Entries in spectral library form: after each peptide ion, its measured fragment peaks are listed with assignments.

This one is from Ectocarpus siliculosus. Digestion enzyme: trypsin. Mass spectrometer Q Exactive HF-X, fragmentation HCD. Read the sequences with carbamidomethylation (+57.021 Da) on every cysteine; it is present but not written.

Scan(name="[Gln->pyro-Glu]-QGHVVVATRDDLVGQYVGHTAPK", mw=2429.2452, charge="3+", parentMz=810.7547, mass_to_charge=[183.149, 226.117, 226.153, 232.075, 244.165, 262.128, 272.171, 278.124, 294.181, 306.119, 315.203, 347.101, 349.152, 377.193, 405.187, 409.231, 416.251, 418.174, 446.169, 476.262, 504.256, 506.261, 528.329, 529.273, 553.310, 580.320, 581.285, 603.324, 610.326, 613.313, 614.304, 634.359, 637.827, 651.398, 658.317, 659.379, 670.824, 679.390, 687.366, 700.020, 705.393, 706.348, 706.837, 709.398, 718.351, 724.039, 724.377, 757.383, 771.396, 779.900, 793.381, 798.433, 802.409, 804.747, 805.083, 814.383, 826.456, 842.427, 856.448, 861.434, 861.935, 870.460, 872.462, 878.945, 879.452, 891.957, 897.455, 905.965, 911.461, 914.470, 930.482, 940.974, 955.007, 955.492, 964.006, 968.475, 989.522, 1001.511, 1004.495, 1005.010, 1005.527, 1013.538, 1055.534, 1057.544, 1059.023, 1063.072, 1064.528, 1075.578, 1085.044, 1094.047, 1094.548, 1117.571, 1156.609, 1161.561, 1174.634, 1225.617, 1274.652, 1340.647, 1373.712, 1430.737], h=[10, 11, 12, 9, 54, 6, 20, 21, 18, 98, 15, 24, 6, 76, 100, 10, 12, 7, 13, 27, 69, 24, 6, 7, 7, 7, 42, 25, 20, 12, 10, 8, 37, 7, 7, 9, 10, 22, 14, 8, 10, 23, 6, 20, 21, 7, 14, 11, 7, 17, 7, 7, 15, 12, 21, 6, 26, 9, 7, 9, 16, 9, 21, 9, 12, 9, 7, 7, 10, 42, 8, 10, 7, 11, 70, 8, 11, 7, 30, 17, 7, 80, 8, 39, 8, 22, 16, 13, 7, 8, 12, 9, 9, 11, 16, 12, 12, 8, 10, 6], annotation=["", "", "y(2)-H2O", "", "y(2)", "", "", "a(3)", "", "b(3)", "y(3)", "", "internal GQY", "a(4)", "b(4)", "", "y(4)", "", "", "a(5)", "b(5)", "", "", "y(10)++", "y(5)", "", "b(11)++", "b(6)", "y(6)", "", "", "", "b(12)++", "", "", "", "", "", "b(13)++", "", "", "", "", "y(7)", "", "", "", "", "", "b(15)++", "", "", "", "parent-H2O+++", "parent-NH3+++", "", "", "", "", "b(16)++", "b(16)++ isotope", "", "y(8)", "y(16)++", "y(16)++ isotope", "", "", "", "", "y(17)++", "", "", "y(18)-H2O++", "y(18)-NH3++", "y(18)++", "", "", "", "", "", "", "y(19)++", "", "y(10)", "", "y(20)++", "", "", "b(21)-H2O++", "b(21)++", "b(21)++ isotope", "", "y(11)", "b(11)", "", "", "b(12)", "", "b(13)", "b(14)"])
Reliability: 99%

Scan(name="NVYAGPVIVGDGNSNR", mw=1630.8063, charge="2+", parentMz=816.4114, mass_to_charge=[119.049, 120.081, 129.102, 130.087, 136.076, 141.101, 147.113, 165.103, 169.097, 169.134, 170.092, 172.072, 175.119, 181.097, 185.129, 185.164, 186.124, 197.129, 208.107, 214.119, 226.119, 233.092, 235.107, 243.142, 250.119, 254.149, 258.107, 261.087, 262.140, 271.140, 276.134, 278.114, 290.111, 292.129, 298.212, 310.210, 313.184, 317.124, 318.104, 325.185, 332.157, 335.135, 359.173, 371.171, 373.172, 377.182, 388.198, 389.182, 391.182, 401.184, 405.172, 406.211, 416.194, 417.176, 434.203, 435.202, 444.221, 448.214, 460.220, 462.219, 497.284, 500.209, 505.236, 515.130, 536.252, 547.258, 553.269, 557.317, 590.278, 599.721, 644.177, 662.283, 719.307, 725.252, 736.352, 794.280, 807.814, 818.374, 820.362, 905.304, 923.322, 931.461, 1008.458, 1030.506, 1033.361, 1034.356, 1051.380, 1072.480, 1127.582, 1163.401, 1171.521, 1181.416, 1184.602, 1198.451, 1235.558, 1255.639, 1297.512, 1354.540, 1418.704, 1420.672], h=[3, 26, 19, 6, 95, 4, 12, 5, 6, 4, 4, 10, 10, 5, 10, 4, 52, 5, 4, 46, 8, 16, 3, 4, 8, 5, 4, 12, 19, 19, 15, 49, 3, 5, 9, 3, 4, 12, 4, 4, 4, 100, 4, 8, 7, 30, 18, 44, 7, 5, 3, 23, 4, 8, 11, 3, 4, 4, 4, 11, 11, 4, 4, 4, 7, 24, 3, 5, 4, 3, 4, 3, 32, 5, 3, 37, 3, 28, 3, 9, 43, 17, 3, 4, 6, 25, 23, 5, 31, 7, 3, 3, 38, 80, 4, 25, 6, 21, 12, 4], annotation=["", "", "", "", "immonium Y", "", "", "", "", "", "", "", "y(1)", "", "", "", "a(2)", "", "", "b(2)", "internal AGP", "", "", "", "", "internal GPV", "", "", "", "", "", "", "", "internal YAG", "", "internal PVI", "", "", "", "internal AGPV", "", "", "b(3)-H2O", "", "", "b(3)", "", "internal YAGP", "", "", "", "", "", "", "", "", "", "b(4)", "", "", "", "", "b(5)", "", "", "y(5)", "", "", "", "", "", "y(6)", "y(7)", "", "", "", "", "y(8)", "", "", "", "y(9)", "", "", "", "", "", "", "y(11)", "", "", "", "y(12)", "", "", "y(13)", "", "", "y(14)", ""])
Reliability: 99%

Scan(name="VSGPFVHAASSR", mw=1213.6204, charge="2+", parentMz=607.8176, mass_to_charge=[84.045, 84.081, 86.097, 100.076, 101.072, 102.055, 110.072, 120.081, 127.051, 129.103, 130.087, 136.076, 147.113, 155.082, 159.077, 159.113, 171.113, 173.056, 173.092, 175.119, 181.097, 186.088, 199.109, 207.113, 216.453, 218.151, 226.119, 230.078, 235.110, 245.077, 249.160, 251.103, 263.139, 275.208, 277.156, 279.099, 284.125, 290.115, 292.129, 301.116, 302.151, 314.662, 316.115, 317.219, 336.119, 345.224, 348.119, 367.123, 369.177, 393.141, 406.154, 419.155, 420.153, 420.220, 431.213, 432.250, 436.195, 438.161, 460.255, 464.181, 486.257, 488.257, 491.259, 504.227, 509.197, 514.768, 520.202, 543.301, 558.285, 575.311, 579.284, 580.272, 586.323, 591.237, 598.291, 598.805, 628.316, 650.317, 662.303, 687.369, 687.584, 687.828, 688.080, 688.354, 693.360, 700.339, 727.386, 735.414, 736.343, 737.337, 751.366, 798.401, 799.403, 811.375, 862.401, 874.454, 879.424, 912.427, 937.418, 1028.523], h=[5, 9, 14, 9, 7, 4, 10, 7, 3, 26, 9, 100, 18, 4, 4, 4, 5, 5, 4, 18, 8, 4, 5, 4, 5, 14, 5, 5, 4, 6, 15, 4, 16, 6, 7, 4, 4, 5, 13, 8, 4, 4, 7, 4, 5, 6, 4, 5, 6, 4, 5, 11, 4, 7, 6, 5, 3, 9, 4, 4, 17, 5, 15, 5, 10, 18, 7, 4, 16, 4, 6, 5, 5, 9, 5, 6, 33, 12, 4, 10, 4, 4, 4, 4, 4, 4, 8, 5, 3, 5, 26, 4, 9, 5, 9, 4, 4, 8, 7, 5], annotation=["", "", "", "", "", "", "immonium H", "immonium F", "", "", "", "", "", "", "", "a(2)", "", "", "", "y(1)", "", "", "", "", "", "", "b(3)-H2O", "", "", "", "", "", "", "", "", "", "", "", "", "", "internal GPF", "y(6)++", "", "", "", "", "", "", "", "", "", "", "", "y(4)", "", "", "", "", "a(5)", "", "y(9)++", "b(5)", "y(5)", "", "", "y(10)++", "", "", "y(11)++", "", "", "", "", "", "", "", "y(6)", "", "", "", "", "", "", "", "", "", "y(7)", "", "", "", "", "", "", "", "", "y(8)", "", "", "", "y(10)"])
Reliability: 99%

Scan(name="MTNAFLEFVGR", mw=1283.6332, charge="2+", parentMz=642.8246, mass_to_charge=[101.071, 102.055, 104.053, 110.072, 113.071, 119.082, 120.081, 123.117, 129.066, 129.103, 130.087, 136.076, 143.094, 143.118, 147.113, 155.081, 157.134, 158.093, 159.092, 160.080, 169.134, 171.113, 172.072, 175.119, 183.113, 185.092, 185.129, 185.165, 186.088, 187.144, 195.077, 197.129, 199.108, 199.181, 200.140, 201.123, 202.107, 202.120, 205.101, 212.104, 213.087, 213.160, 214.156, 215.085, 215.140, 216.098, 227.176, 228.134, 229.119, 230.114, 232.141, 233.097, 235.092, 242.150, 244.093, 262.140, 284.194, 286.141, 287.135, 298.177, 300.156, 302.252, 302.295, 311.173, 314.135, 329.129, 331.209, 332.146, 343.198, 347.137, 371.230, 375.223, 397.283, 399.225, 418.175, 446.262, 470.260, 478.278, 498.297, 512.312, 545.331, 569.331, 583.350, 583.846, 607.321, 611.371, 628.910, 658.416, 682.417, 720.407, 771.500, 780.386, 867.474, 886.534, 938.510, 943.547, 1052.552, 1056.632, 1153.606, 1167.664], h=[6, 3, 13, 4, 2, 48, 19, 5, 3, 11, 6, 10, 3, 3, 13, 3, 3, 6, 3, 13, 8, 10, 4, 9, 2, 4, 4, 6, 8, 2, 22, 6, 12, 5, 2, 5, 5, 4, 11, 9, 4, 4, 3, 4, 3, 5, 3, 3, 4, 100, 7, 7, 4, 3, 4, 17, 4, 8, 5, 2, 2, 2, 3, 3, 5, 6, 3, 26, 7, 6, 3, 9, 2, 11, 6, 21, 2, 9, 7, 5, 16, 10, 3, 5, 13, 2, 8, 11, 10, 18, 6, 2, 19, 6, 9, 32, 12, 42, 4, 4], annotation=["", "immonium E", "immonium M", "", "", "", "immonium F", "", "", "", "", "", "", "", "", "", "", "y(1)-NH3", "", "", "", "", "", "y(1)", "", "", "", "", "", "", "", "", "", "", "", "", "", "", "a(2)", "", "", "", "", "b(2)-H2O", "", "", "", "", "", "", "y(2)", "b(2)", "", "", "", "", "", "", "internal TNA", "", "", "", "", "", "", "b(3)-H2O", "y(3)", "", "", "b(3)", "", "", "", "", "b(4)", "", "", "y(4)", "", "", "", "", "", "", "y(5)", "", "", "", "", "y(6)", "", "", "y(7)", "", "y(8)", "", "y(9)", "", "y(10)", ""])
Reliability: 99%

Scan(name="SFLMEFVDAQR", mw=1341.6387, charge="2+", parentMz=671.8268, mass_to_charge=[101.071, 102.055, 104.053, 110.072, 115.087, 120.081, 123.117, 129.102, 130.086, 131.118, 135.081, 136.076, 143.081, 143.118, 147.113, 152.057, 157.133, 159.092, 169.133, 171.113, 173.128, 175.119, 181.061, 181.097, 183.113, 183.149, 185.129, 185.165, 197.128, 199.108, 199.181, 200.139, 201.123, 202.107, 204.134, 207.113, 211.144, 213.087, 213.160, 214.119, 215.139, 217.137, 219.149, 226.119, 228.133, 229.117, 229.154, 233.095, 233.165, 235.107, 242.150, 245.130, 249.123, 261.091, 261.159, 262.088, 277.120, 284.124, 284.189, 285.156, 286.147, 303.172, 305.183, 313.187, 329.109, 331.140, 348.192, 356.228, 360.199, 371.192, 374.215, 384.225, 441.221, 475.231, 483.293, 485.278, 489.240, 503.282, 588.310, 602.349, 614.327, 617.885, 618.887, 655.316, 701.387, 735.378, 743.366, 749.419, 770.347, 846.401, 864.420, 878.466, 883.428, 890.441, 977.519, 982.489, 995.459, 1100.619, 1108.543, 1129.555], h=[8, 13, 9, 12, 6, 76, 10, 28, 8, 8, 5, 41, 5, 31, 16, 5, 5, 10, 16, 37, 32, 35, 8, 5, 6, 6, 6, 10, 10, 6, 9, 6, 22, 15, 10, 85, 5, 8, 7, 9, 5, 20, 7, 9, 5, 12, 10, 6, 6, 100, 32, 11, 7, 12, 6, 10, 7, 12, 6, 7, 6, 8, 8, 16, 5, 5, 47, 5, 10, 6, 29, 16, 13, 6, 10, 6, 23, 54, 35, 9, 6, 6, 9, 7, 8, 43, 7, 10, 10, 7, 57, 11, 15, 7, 7, 10, 57, 5, 21, 8], annotation=["immonium Q", "immonium E", "immonium M", "", "", "immonium F", "", "", "", "", "", "", "", "", "", "", "", "", "", "", "", "y(1)", "", "", "", "", "", "", "", "", "", "", "", "", "", "a(2)", "", "", "", "", "", "internal LM-CO", "", "", "", "", "", "internal ME-CO", "internal FL-CO", "b(2)", "", "internal LM", "internal EF-CO", "internal ME", "internal FL", "", "internal EF", "", "", "", "", "", "", "", "", "", "b(3)", "", "", "", "y(3)", "", "", "", "", "", "y(4)", "", "y(5)", "", "", "", "", "", "", "y(6)", "", "", "", "y(7)-H2O", "y(7)", "", "", "", "", "", "y(8)", "", "y(9)", ""])
Reliability: 99%

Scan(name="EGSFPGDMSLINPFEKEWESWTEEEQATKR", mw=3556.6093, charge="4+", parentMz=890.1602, mass_to_charge=[256.093, 270.108, 274.102, 302.297, 303.214, 325.150, 357.154, 374.168, 375.166, 385.150, 393.176, 401.148, 403.160, 421.173, 452.214, 470.168, 475.294, 488.180, 546.269, 583.252, 601.266, 603.356, 639.305, 682.826, 691.868, 714.344, 730.346, 732.404, 733.397, 770.690, 780.865, 785.121, 785.370, 785.620, 806.410, 808.708, 809.378, 811.359, 822.380, 828.389, 840.387, 846.402, 861.448, 862.433, 863.415, 872.414, 881.430, 887.912, 905.418, 913.101, 913.445, 930.923, 946.431, 957.107, 968.950, 969.460, 977.480, 990.483, 995.463, 1014.468, 1014.788, 1024.463, 1033.470, 1040.488, 1040.804, 1041.161, 1044.519, 1046.482, 1047.800, 1065.496, 1071.501, 1091.528, 1093.526, 1095.515, 1096.194, 1107.007, 1121.533, 1144.588, 1146.531, 1155.542, 1157.024, 1189.554, 1198.568, 1201.556, 1203.551, 1212.566, 1269.102, 1273.618, 1277.626, 1278.606, 1292.626, 1293.631, 1325.635, 1364.642, 1366.638, 1369.147, 1369.657, 1382.685, 1493.664, 1679.728], h=[70, 62, 64, 11, 10, 11, 35, 11, 57, 11, 30, 16, 32, 12, 17, 10, 15, 20, 21, 17, 39, 20, 11, 18, 15, 39, 10, 29, 11, 17, 16, 41, 62, 73, 17, 11, 26, 15, 14, 33, 29, 11, 36, 19, 12, 10, 12, 15, 11, 13, 33, 15, 13, 15, 18, 24, 10, 48, 24, 40, 30, 10, 33, 24, 35, 25, 14, 100, 58, 11, 15, 77, 15, 11, 13, 11, 28, 10, 13, 89, 34, 10, 12, 12, 16, 68, 34, 17, 24, 23, 12, 14, 14, 42, 15, 17, 36, 18, 19, 18], annotation=["b(3)-H2O", "internal PGD", "b(3)", "", "y(2)", "", "internal SWT-H2O", "internal PFE", "internal SWT", "", "a(4)", "internal PGDM", "b(4)-H2O", "b(4)", "", "", "y(4)", "internal PGDMS", "y(9)++", "", "internal PGDMSL", "y(5)", "y(10)++", "y(11)++", "", "", "", "y(6)", "", "y(18)+++", "", "", "", "", "", "y(19)+++", "", "", "", "", "y(13)++", "y(20)+++", "y(7)", "", "", "", "", "", "", "y(22)+++", "", "b(17)-H2O++", "", "", "y(15)++", "y(15)++ isotope", "", "y(8)", "", "", "", "b(18)-NH3++", "y(16)++", "", "", "", "", "y(26)+++", "", "", "", "y(9)", "", "y(27)+++", "", "y(17)++", "", "", "y(18)-H2O++", "y(18)++", "", "", "", "", "y(19)-H2O++", "y(19)++", "y(20)++", "", "y(10)", "", "", "", "y(21)++", "y(11)", "", "y(22)++", "y(22)++ isotope", "", "y(12)", ""])
Reliability: 99%